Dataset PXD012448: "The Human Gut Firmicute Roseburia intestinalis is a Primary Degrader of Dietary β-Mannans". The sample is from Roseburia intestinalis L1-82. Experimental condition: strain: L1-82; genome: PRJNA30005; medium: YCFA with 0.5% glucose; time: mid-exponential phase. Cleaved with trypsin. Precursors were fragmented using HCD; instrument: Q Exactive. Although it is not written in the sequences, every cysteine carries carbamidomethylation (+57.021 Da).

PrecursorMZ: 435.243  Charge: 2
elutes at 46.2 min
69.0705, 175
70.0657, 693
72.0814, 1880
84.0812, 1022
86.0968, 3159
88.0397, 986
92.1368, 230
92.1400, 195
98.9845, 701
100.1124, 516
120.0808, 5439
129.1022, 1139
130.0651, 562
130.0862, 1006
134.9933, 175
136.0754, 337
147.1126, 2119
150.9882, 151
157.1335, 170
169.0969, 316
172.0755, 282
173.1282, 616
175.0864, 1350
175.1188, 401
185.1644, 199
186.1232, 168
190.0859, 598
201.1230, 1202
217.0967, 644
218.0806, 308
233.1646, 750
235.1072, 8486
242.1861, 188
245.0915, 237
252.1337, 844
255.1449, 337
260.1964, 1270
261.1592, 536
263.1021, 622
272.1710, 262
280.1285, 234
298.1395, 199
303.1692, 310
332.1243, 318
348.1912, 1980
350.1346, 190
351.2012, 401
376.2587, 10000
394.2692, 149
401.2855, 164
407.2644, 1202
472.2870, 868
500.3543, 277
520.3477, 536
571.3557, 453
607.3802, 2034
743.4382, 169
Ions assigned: {"147.1126": "y1 +K", "260.1964": "y2 +I", "407.2644": "y3 +F", "520.3477": "y4 +I", "607.3802": "y5 +S", "263.1021": "b2 +DF", "350.1346": "b3 +S", "129.1022": "y1-18", "130.0862": "y1-17", "242.1861": "y2-18", "245.0915": "b2-18", "332.1243": "b3-18", "88.0397": "a1", "235.1072": "a2", "173.1282": "int SI-28", "201.1230": "int SI", "233.1646": "int IF-28", "261.1592": "int IF", "348.1912": "int FSI", "84.0812": "imm K-17", "86.0968": "imm L/I", "120.0808": "imm F"}
Top candidate: DFSIFIK
Confidence: very high, 99%
Other possibilities: n/a
Modified residues: none | Explained intensity: 59% | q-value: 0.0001 | Neutral mass: 868.471 Da | Residues whose order the peaks leave open: D1-F2